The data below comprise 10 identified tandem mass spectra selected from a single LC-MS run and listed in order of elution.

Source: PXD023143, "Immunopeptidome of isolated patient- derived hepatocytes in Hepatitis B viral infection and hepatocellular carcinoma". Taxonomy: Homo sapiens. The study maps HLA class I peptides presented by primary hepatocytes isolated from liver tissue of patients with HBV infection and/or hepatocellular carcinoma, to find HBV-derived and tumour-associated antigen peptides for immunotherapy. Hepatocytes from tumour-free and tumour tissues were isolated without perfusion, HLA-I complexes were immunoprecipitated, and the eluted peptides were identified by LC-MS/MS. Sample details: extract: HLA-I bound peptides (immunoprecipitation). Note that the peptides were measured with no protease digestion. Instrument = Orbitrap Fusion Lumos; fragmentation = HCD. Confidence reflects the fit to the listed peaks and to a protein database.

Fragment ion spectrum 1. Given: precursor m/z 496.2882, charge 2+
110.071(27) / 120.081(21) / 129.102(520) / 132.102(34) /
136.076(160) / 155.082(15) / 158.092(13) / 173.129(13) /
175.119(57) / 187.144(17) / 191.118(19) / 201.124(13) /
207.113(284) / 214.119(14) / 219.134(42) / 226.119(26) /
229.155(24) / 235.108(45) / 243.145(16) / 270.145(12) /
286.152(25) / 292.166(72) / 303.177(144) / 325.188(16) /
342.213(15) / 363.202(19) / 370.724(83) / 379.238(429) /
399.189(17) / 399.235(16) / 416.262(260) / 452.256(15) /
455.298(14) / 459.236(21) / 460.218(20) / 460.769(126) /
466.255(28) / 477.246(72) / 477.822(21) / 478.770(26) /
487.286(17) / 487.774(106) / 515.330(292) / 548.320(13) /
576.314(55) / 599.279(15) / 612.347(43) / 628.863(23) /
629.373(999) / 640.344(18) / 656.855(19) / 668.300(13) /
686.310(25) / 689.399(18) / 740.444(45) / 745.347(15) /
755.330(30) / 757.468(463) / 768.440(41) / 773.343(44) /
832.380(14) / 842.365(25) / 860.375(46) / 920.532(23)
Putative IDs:
#1 AYKNVIGAR 0.99
Elemental formula: C44H74N14O12
Calculated monoisotopic mass: 990.5611 Da
Error: +0.8 ppm
Observed mass: 990.562 Da
Matched peaks:
imm(Y) 136.08
y_1-NH3 158.09
y_1 175.12
a_2 207.11
NV internal 214.12
b_2 235.11
KN internal 243.15
y_3-NH3 286.15
YK internal 292.17
y_3 303.18
KNV internal 342.21
b_3 363.20
y_7-NH3 2+ 370.72
y_7 2+ 379.24
y_4-NH3 399.24
y_4 416.26
y_8-NH3 2+ 452.26
KNVI internal 455.30
b_4-H2O 459.24
b_4-NH3 460.22
y_8 2+ 460.77
b_4 477.25
precursor-H2O 2+ 487.29
precursor-NH3 2+ 487.77
y_5 515.33
a_5 548.32
b_5 576.31
y_6-NH3 612.35
y_6 629.37
b_6 689.40
y_7-NH3 740.44
y_7 757.47
y_8 920.53

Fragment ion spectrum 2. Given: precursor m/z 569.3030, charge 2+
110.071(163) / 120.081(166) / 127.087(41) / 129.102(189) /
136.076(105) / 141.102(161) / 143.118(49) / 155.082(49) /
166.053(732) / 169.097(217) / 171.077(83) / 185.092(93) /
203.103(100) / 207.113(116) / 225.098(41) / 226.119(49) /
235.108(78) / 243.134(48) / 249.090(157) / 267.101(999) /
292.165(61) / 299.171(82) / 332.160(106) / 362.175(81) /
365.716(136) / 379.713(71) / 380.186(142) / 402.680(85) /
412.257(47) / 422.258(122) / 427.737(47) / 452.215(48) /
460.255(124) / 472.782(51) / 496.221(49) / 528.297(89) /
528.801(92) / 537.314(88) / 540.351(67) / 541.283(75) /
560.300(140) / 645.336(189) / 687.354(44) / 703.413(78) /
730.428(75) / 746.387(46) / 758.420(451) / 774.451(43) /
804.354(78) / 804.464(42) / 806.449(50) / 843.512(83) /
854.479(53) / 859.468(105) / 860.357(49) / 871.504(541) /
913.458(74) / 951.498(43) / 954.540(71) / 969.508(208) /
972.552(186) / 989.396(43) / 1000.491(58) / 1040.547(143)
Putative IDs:
#1 PAYKGQILTM[+15.9949] 0.99
Elemental formula: C51H84N12O15S
Calculated monoisotopic mass: 1136.5900 Da
Error: +1.3 ppm
Observed mass: 1136.591 Da
Matched peaks:
imm(Y) 136.08
a_2 141.10
y_1 166.05
b_2 169.10
y_2-CH4SO 203.10
AY-CO internal 207.11
AY internal 235.11
y_2-H2O 249.09
y_2 267.10
YK internal 292.17
GQI internal 299.17
b_3 332.16
y_3-H2O 362.18
b_7 2+ 379.71
y_3 380.19
GQIL internal 412.26
b_4 460.26
precursor-H2O 2+ 560.30
b_6 645.34
a_7 730.43
b_7 758.42
y_7 806.45
a_8 843.51
b_8-NH3 854.48
b_8 871.50
y_8-H2O 951.50
b_9-H2O 954.54
y_8 969.51
b_9 972.55
y_9 1040.55

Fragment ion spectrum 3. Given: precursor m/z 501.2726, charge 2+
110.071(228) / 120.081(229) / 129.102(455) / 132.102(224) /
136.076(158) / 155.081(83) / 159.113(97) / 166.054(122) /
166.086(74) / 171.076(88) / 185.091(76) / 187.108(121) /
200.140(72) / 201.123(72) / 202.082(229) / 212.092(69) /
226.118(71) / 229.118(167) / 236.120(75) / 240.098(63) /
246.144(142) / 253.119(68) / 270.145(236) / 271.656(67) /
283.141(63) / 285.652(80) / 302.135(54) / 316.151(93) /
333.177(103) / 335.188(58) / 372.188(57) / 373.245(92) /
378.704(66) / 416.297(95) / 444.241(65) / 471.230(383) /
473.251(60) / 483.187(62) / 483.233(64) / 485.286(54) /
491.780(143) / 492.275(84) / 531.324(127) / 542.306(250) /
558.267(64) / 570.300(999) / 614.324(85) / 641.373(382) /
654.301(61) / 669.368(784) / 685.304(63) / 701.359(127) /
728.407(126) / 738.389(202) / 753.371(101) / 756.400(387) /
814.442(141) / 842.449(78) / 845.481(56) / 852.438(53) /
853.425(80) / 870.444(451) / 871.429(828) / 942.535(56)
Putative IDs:
#1 DRAQVVSNL 0.99
Elemental formula: C41H72N14O15
Calculated monoisotopic mass: 1000.5302 Da
Error: +0.5 ppm
Observed mass: 1000.531 Da
Matched peaks:
y_1 132.10
VS-CO internal 159.11
VS internal 187.11
SN internal 202.08
y_2-NH3 229.12
b_4 2+ 236.12
y_2 246.14
b_5 2+ 285.65
y_3-NH3 316.15
y_3 333.18
b_6 2+ 335.19
b_7 2+ 378.70
b_4 471.23
a_5 542.31
b_5 570.30
a_6 641.37
b_6 669.37
a_7 728.41
b_7-H2O 738.39
b_7 756.40
a_8 842.45
b_8-H2O 852.44
b_8-NH3 853.43
b_8 870.44

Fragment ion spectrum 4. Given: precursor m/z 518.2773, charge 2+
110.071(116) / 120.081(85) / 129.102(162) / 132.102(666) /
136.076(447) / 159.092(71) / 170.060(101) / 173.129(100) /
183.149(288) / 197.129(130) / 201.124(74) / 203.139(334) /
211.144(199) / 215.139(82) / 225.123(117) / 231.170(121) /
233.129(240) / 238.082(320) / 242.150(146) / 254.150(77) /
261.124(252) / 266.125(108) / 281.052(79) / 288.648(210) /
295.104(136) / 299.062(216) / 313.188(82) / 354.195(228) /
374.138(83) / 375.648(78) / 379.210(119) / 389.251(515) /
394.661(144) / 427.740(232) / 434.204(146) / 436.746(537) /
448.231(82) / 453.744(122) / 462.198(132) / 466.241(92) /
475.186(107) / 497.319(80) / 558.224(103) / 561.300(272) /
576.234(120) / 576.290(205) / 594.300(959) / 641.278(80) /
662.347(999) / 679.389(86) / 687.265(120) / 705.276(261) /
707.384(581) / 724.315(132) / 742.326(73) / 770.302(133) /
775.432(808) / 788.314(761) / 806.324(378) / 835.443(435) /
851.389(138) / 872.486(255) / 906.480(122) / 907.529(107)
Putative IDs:
#1 YPLTGDTRL 0.99
Elemental formula: C46H74N12O15
Calculated monoisotopic mass: 1034.5397 Da
Error: +0.4 ppm
Observed mass: 1034.540 Da
Matched peaks:
y_1 132.10
imm(Y) 136.08
a_2 233.13
b_2 261.12
y_7-H2O 2+ 379.21
y_3 389.25
y_8-H2O 2+ 427.74
y_8 2+ 436.75
y_5 561.30
y_6 662.35
y_7 775.43
y_8 872.49

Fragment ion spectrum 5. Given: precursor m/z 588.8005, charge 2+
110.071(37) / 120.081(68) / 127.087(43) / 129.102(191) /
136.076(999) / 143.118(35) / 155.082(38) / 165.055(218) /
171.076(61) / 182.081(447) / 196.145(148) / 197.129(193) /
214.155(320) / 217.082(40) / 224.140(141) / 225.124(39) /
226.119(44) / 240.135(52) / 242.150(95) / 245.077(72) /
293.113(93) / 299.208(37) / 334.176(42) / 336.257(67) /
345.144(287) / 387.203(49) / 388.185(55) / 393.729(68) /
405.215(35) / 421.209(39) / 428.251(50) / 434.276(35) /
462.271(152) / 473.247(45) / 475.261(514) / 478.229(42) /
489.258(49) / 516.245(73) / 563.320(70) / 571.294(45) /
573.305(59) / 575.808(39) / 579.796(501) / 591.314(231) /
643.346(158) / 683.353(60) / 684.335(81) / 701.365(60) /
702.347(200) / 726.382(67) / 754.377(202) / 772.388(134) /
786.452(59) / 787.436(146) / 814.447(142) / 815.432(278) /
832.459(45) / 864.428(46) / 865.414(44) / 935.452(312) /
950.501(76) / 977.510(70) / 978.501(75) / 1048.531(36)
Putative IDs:
#1 QLYEKGLYY 0.99
Elemental formula: C57H81N11O16
Calculated monoisotopic mass: 1175.5863 Da
Error: +0.1 ppm
Observed mass: 1175.586 Da
Matched peaks:
imm(Y) 136.08
y_1 182.08
a_2 214.16
b_2-H2O 224.14
b_2-NH3 225.12
b_2 242.15
YE internal 293.11
KGL internal 299.21
GLY internal 334.18
y_2 345.14
b_3-H2O 387.20
b_3-NH3 388.19
b_3 405.22
YEK internal 421.21
EKGL internal 428.25
KGLY internal 462.27
YEKG internal 478.23
b_8-H2O 2+ 489.26
b_4-H2O 516.25
precursor-H2O 2+ 579.80
y_5 643.35
b_6-H2O 701.37
b_6-NH3 702.35
y_6-H2O 754.38
y_6 772.39
b_7-H2O 814.45
b_7-NH3 815.43
b_7 832.46
y_7 935.45
b_8-H2O 977.51
b_8-NH3 978.50
y_8 1048.53

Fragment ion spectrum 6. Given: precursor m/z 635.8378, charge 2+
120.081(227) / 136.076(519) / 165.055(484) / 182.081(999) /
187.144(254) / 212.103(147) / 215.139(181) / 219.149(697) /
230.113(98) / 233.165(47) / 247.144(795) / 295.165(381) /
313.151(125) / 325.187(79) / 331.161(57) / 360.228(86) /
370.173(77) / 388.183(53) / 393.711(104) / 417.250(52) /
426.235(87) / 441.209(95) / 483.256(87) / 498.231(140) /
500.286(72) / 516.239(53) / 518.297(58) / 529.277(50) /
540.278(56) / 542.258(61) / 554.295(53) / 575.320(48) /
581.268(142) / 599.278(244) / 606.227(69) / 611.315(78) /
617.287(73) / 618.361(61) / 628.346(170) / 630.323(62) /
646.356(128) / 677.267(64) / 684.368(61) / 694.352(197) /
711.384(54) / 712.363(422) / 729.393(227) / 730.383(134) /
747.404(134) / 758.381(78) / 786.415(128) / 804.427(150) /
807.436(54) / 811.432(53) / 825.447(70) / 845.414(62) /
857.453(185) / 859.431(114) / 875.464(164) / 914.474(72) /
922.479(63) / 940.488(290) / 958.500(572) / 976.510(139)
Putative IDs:
#1 VFIGTGATGATLY 0.99
Elemental formula: C59H91N13O18
Calculated monoisotopic mass: 1269.6605 Da
Error: +0.4 ppm
Observed mass: 1269.661 Da
Matched peaks:
imm(F) 120.08
imm(Y) 136.08
y_1 182.08
TL-CO internal 187.14
TGA-H2O internal 212.10
TL internal 215.14
a_2 219.15
TGA internal 230.11
b_2 247.14
y_2 295.17
TGAT internal 331.16
b_3 360.23
b_4 417.25
b_5-H2O 500.29
b_5 518.30
b_6 575.32
a_7 618.36
b_7-H2O 628.35
b_7 646.36
b_8-H2O 729.39
b_8 747.40
b_9-H2O 786.42
b_9 804.43
b_10-H2O 857.45
b_10 875.46
b_11-H2O 958.50
b_11 976.51

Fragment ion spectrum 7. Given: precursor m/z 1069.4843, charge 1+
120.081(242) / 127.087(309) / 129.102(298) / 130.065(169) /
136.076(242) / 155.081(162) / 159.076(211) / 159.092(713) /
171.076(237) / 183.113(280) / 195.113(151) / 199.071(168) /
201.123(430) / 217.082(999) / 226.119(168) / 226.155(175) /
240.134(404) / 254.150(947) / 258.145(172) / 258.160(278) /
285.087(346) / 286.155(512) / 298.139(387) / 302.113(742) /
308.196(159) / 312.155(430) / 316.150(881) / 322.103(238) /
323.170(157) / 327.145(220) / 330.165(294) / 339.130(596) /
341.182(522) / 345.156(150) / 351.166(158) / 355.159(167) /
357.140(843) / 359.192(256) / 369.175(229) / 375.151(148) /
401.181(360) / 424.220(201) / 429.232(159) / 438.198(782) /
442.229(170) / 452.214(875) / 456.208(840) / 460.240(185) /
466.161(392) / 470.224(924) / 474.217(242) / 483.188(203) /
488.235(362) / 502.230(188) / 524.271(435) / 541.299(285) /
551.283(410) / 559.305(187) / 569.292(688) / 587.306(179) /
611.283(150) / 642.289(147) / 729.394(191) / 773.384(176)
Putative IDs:
#1 GTISEVWDY 0.99
Elemental formula: C49H68N10O17
Calculated monoisotopic mass: 1068.4764 Da
Error: +0.6 ppm
Observed mass: 1068.477 Da
Matched peaks:
imm(Y) 136.08
b_2 159.08
imm(W) 159.09
b_4-H2O 341.18
b_4 359.19
a_5 460.24
b_5-H2O 470.22
y_3 483.19
b_5 488.24
a_6 559.31
b_6-H2O 569.29
b_6 587.31
b_7 773.38

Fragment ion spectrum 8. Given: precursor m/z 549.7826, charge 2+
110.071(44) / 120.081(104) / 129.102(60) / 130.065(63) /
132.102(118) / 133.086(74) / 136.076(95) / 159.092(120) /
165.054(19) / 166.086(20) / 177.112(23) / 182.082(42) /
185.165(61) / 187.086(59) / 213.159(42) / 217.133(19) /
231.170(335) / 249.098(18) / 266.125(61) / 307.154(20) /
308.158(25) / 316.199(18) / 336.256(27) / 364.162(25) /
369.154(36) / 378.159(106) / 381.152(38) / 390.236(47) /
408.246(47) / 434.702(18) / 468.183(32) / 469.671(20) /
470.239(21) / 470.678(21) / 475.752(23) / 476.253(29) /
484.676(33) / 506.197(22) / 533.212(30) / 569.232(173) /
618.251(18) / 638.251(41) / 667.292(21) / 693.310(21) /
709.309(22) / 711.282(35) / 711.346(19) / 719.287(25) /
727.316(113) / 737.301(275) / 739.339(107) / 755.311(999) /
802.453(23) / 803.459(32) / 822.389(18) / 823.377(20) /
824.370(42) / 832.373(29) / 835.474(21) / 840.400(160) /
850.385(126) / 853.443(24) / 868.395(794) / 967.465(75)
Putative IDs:
#1 HQDSTWIVL 0.99
Elemental formula: C50H75N13O15
Calculated monoisotopic mass: 1097.5506 Da
Error: +0.1 ppm
Observed mass: 1097.551 Da
Matched peaks:
imm(H) 110.07
y_1 132.10
imm(W) 159.09
y_2-H2O 213.16
y_2 231.17
b_2-NH3 249.10
b_2 266.13
b_6-H2O 2+ 369.15
b_6 2+ 378.16
b_3 381.15
b_7 2+ 434.70
b_4 468.18
b_5 569.23
a_6 727.32
b_6-H2O 737.30
b_6 755.31
a_7 840.40
b_7-H2O 850.39
b_7 868.40
b_8 967.47

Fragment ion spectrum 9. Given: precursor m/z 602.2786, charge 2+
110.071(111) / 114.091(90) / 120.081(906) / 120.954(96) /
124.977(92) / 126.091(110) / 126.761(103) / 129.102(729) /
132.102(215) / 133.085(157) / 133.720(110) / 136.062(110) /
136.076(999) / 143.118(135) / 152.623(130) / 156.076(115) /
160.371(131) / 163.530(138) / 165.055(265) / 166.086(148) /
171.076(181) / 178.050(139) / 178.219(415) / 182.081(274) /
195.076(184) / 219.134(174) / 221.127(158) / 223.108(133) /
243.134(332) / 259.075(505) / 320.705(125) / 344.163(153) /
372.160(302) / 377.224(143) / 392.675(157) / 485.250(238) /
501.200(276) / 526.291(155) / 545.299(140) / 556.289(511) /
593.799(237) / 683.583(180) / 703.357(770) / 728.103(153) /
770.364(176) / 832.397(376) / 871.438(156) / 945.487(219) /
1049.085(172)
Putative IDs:
#1 [-17.0265]-QM[+15.9949]LEFAFRY 0.99
Elemental formula: C57H78N12O15S
Calculated monoisotopic mass: 1202.5430 Da
Error: -0.3 ppm
Observed mass: 1202.543 Da
Matched peaks:
imm(F) 120.08
imm(Y) 136.08
y_1 182.08
b_2-CH4SO 195.08
LE internal 243.13
b_2 259.08
a_3 344.16
b_3 372.16
y_3 485.25
b_4 501.20
y_4 556.29
y_5 703.36
y_6 832.40
y_7 945.49

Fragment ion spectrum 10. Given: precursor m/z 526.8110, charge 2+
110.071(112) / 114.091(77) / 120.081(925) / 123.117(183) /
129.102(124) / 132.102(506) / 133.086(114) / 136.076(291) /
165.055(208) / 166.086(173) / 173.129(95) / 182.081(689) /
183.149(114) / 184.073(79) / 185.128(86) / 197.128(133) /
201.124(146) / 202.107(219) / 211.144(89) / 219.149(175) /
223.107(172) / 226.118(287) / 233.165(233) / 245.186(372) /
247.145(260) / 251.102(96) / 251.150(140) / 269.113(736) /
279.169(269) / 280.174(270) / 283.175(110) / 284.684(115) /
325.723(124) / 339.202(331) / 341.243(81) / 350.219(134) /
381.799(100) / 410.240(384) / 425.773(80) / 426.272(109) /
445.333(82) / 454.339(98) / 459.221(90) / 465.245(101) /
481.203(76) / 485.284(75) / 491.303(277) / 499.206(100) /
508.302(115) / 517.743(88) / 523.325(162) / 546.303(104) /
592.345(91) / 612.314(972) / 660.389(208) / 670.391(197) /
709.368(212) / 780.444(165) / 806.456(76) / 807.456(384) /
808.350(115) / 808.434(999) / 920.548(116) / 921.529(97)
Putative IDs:
#1 IHVDFPVIL 0.99
Elemental formula: C52H81N11O12
Calculated monoisotopic mass: 1051.6066 Da
Error: +0.8 ppm
Observed mass: 1051.607 Da
Matched peaks:
imm(H) 110.07
y_1-H2O 114.09
imm(F) 120.08
y_1 132.10
y_2 245.19
b_2 251.15
b_3 350.22
VDFP internal 459.22
b_4 465.25
b_5 612.31
b_6 709.37
a_7 780.44
b_7 808.43